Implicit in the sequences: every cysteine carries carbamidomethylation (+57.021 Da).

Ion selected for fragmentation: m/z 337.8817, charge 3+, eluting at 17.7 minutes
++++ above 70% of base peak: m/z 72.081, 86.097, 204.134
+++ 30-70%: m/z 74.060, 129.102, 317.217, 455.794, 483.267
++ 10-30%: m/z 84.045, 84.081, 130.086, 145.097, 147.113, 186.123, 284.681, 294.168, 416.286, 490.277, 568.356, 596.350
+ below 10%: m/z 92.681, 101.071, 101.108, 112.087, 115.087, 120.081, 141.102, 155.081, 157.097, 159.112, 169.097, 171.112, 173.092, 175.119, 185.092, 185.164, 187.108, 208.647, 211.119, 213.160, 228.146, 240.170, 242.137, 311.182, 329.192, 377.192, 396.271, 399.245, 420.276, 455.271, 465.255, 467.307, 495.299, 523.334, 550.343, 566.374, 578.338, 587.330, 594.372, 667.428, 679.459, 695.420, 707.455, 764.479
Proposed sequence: TARPGIVIGK
Match probability: 99%
Close rivals: none
Modified residues: none
Chemical formula: C45H82N14O12
Monoisotopic mass: 1010.6237 Da
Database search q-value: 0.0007
Neutral mass: 1010.623 Da
Order taken from the database: P4-G5
Fragment matches: 147.113 y1, 74.060 y1++, 204.134 y2, 317.217 y3, 159.112 y3++, 416.286 y4, 208.647 y4++, 420.276 y8++, 455.794 y9++, 173.092 b2, 329.192 b3, 483.267 b5, 242.137 b5++, 596.350 b6, 695.420 b7, 129.102 y1-H2O, 130.086 y1-NH3, 186.123 y2-H2O, 187.108 y2-NH3, 155.081 b2-H2O, 311.182 b3-H2O, 465.255 b5-H2O, 578.338 b6-H2O, 145.097 a2, 455.271 a5, 568.356 a6, 667.428 a7, 171.112 internal-GI, 185.164 internal-IV-CO, 213.160 internal-IV, 228.146 internal-AR, 72.081 imm V, 84.081 imm K-NH3, 86.097 imm L/I, 101.108 imm K, 112.087 imm R-NH3

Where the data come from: Recorded for this sample: method: data-dependent acquisition. Digest: trypsin. Which fragmentation method? HCD.